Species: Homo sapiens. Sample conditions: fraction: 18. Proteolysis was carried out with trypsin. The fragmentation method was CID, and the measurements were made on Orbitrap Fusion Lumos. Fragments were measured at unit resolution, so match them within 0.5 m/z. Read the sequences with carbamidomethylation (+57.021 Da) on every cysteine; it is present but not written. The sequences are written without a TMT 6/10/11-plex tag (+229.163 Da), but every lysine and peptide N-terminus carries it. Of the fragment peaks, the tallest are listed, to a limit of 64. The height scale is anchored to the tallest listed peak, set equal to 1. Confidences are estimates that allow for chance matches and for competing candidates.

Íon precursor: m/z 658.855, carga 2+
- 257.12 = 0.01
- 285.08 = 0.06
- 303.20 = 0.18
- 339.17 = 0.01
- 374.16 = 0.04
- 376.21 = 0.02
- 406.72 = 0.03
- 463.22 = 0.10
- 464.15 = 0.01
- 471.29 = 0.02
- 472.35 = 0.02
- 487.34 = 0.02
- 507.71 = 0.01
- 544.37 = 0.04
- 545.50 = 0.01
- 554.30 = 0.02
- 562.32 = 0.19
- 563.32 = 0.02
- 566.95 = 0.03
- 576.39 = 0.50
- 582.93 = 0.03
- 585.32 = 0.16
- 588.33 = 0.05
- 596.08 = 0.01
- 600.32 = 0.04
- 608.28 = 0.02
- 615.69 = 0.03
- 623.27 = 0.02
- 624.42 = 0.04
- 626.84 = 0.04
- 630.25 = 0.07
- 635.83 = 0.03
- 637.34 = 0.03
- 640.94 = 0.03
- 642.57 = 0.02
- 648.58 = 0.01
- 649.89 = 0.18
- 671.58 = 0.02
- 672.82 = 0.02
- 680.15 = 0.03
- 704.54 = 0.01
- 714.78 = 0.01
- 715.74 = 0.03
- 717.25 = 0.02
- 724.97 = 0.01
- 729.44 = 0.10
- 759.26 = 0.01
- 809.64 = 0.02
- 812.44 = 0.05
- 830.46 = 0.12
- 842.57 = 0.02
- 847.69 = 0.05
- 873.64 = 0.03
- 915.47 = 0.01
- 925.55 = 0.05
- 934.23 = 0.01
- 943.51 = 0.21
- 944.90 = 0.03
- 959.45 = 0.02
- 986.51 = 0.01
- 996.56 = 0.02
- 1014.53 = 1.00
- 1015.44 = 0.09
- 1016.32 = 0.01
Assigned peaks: {"y2": 303.20, "y3": 374.16, "y5": 588.33, "y8": 959.45, "b3": 600.32, "b4": 729.44, "b5": 830.46, "b6": 943.51, "b7": 1014.53, "b8^2": 576.39, "y2-H2O": 285.08, "b5-H2O": 812.44, "b6-H2O": 925.55, "b7-H2O": 996.56, "prec-H2O^2": 649.89, "b7 M+1": 1015.44}
Call: QIEETLAHF [99%]
Monoisotopic mass: 1315.6975 Da; Cleavages seen: 7 of 8; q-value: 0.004; Protein's organism: Homo sapiens; Specificity: one end was not made by the enzyme; Residues whose order the peaks leave open: I2-E3